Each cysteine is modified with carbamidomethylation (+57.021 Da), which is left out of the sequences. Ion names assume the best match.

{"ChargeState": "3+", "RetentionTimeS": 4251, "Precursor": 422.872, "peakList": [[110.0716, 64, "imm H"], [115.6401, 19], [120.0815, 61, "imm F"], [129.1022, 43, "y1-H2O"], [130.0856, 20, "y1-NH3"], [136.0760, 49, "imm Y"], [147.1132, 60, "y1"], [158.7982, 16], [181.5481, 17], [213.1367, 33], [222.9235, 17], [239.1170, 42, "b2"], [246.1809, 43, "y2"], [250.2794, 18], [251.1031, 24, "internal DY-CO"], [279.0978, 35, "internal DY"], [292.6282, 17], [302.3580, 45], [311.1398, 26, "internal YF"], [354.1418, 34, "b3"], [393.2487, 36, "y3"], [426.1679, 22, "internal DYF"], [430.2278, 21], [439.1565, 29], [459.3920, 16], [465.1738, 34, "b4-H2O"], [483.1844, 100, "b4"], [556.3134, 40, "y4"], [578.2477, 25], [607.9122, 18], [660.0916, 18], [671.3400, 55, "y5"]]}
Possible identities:
  HTDELDYFVK (confidence 0.99)
PTMs: none
Calculated mass: 1265.5928 Da
Intensity explained: 72%
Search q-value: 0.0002
Protein's organism: Saccharomyces cerevisiae
Neutral mass: 1265.594 Da
Residues whose order the peaks leave open: H1-T2

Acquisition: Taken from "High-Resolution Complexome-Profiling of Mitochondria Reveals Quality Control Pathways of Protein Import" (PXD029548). Sample species: Saccharomyces cerevisiae. Recorded for this sample: material: isolated mitochondria; extract: digitonin-solubilised protein complexes, blue native gel slice; fraction: gel slice 113. Enzyme: trypsin. Instrument used: Orbitrap Exploris 480.